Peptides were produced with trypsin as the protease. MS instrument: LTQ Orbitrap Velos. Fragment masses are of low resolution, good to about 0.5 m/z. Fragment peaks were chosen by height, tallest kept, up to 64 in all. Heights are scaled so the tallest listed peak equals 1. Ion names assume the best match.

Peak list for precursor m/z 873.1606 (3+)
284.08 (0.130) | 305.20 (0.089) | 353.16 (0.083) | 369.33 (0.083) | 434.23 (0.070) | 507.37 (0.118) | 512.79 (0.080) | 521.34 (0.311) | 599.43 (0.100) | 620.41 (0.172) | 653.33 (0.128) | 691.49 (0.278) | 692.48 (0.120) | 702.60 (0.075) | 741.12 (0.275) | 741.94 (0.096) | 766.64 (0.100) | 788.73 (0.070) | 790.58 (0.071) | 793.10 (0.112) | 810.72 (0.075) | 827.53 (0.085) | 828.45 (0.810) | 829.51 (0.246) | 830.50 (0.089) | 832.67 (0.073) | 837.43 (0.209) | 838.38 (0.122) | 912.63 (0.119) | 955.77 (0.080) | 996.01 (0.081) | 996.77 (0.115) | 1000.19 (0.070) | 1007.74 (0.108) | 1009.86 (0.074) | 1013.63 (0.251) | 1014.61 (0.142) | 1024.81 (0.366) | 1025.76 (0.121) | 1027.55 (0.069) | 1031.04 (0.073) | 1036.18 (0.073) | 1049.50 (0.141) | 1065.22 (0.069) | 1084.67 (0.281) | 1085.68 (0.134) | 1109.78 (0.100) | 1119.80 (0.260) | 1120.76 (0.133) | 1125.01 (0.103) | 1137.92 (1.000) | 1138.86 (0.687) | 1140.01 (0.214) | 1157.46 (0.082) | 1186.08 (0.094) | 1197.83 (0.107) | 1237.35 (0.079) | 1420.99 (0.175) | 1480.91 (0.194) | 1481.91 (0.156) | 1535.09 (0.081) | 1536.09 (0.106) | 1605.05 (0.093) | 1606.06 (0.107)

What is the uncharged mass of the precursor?
Mass (neutral) 2616.460 Da, computed as (m/z − 1.00728) × 3.

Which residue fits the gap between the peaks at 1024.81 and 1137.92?
Measured gap 113.11 versus residue mass 113.08: a match to leucine or isoleucine (L/I).

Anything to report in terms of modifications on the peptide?
Yes, namely carbamidomethylation on K16.

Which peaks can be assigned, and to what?
  305.20 y3
  434.23 y4
  521.34 y5
  620.41 y6
  691.49 y7
  828.45 y8
  1013.63 y9
  507.37 y9^2
  1084.67 y10
  1197.83 y11
  599.43 y11^2
  1480.91 y14
  741.12 y14^2
  1024.81 b9
  512.79 b9^2
  1137.92 b10
  1420.99 b13
  1605.05 b15
  1049.50 b19^2
  1157.46 b21^2
  1186.08 b22^2
  788.73 y15-18^2
  1007.74 b9-17
  1119.80 b10-18
  996.77 a9
  1109.78 a10
  829.51 y8 iso1
  1014.61 y9 iso1
  1025.76 b9 iso1
  1085.68 y10 iso1
  1138.86 b10 iso1
  1481.91 y14 iso1
  1606.06 b15 iso1

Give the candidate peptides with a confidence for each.
* EIQTAVRLLLPGELAK(cam)HAVSEGTK 90%

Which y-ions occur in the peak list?
y3, y4, y5, y6, y7, y8, y9, y10, y11 and y14.

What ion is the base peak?
Ion: b10. m/z: 1137.92. Corresponds to the first 10 residues (EIQTAVRLLL), charge 1+.

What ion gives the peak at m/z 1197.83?
The signal at m/z 1197.83 corresponds to y11, namely the last 11 residues (LAKHAVSEGTK), charge 1+.

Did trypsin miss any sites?
Number missed: 1, directly after R7.